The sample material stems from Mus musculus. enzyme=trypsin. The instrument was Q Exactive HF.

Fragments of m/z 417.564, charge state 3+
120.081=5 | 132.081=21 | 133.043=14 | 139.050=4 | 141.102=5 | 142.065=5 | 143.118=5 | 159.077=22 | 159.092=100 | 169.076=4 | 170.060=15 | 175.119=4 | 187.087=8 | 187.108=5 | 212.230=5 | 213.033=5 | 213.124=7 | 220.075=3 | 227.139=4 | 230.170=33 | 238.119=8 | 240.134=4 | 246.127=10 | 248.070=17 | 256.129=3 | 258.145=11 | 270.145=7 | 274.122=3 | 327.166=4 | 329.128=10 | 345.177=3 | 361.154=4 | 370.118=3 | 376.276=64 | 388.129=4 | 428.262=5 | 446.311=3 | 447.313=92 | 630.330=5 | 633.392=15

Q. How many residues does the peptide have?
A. The peptide has 9 residues.

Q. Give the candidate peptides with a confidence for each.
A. SAVSC[Carbamidomethyl]LWAK[TMT6plex] (confidence 99%)

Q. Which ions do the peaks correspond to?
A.
133.043,imm. C(cam)
159.077,b2
159.092,imm. W
187.108,internal-VS
220.075,internal-SC[Carbamidomethyl]-CO
230.170,whole tag
240.134,b3-H2O
246.127,internal-C[Carbamidomethyl]L-CO
248.070,internal-SC[Carbamidomethyl]
258.145,b3
274.122,internal-C[Carbamidomethyl]L
327.166,b4-H2O
345.177,b4
361.154,internal-SC[Carbamidomethyl]L
376.276,y1
447.313,y2
633.392,y3

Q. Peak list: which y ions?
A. y1, y2 and y3.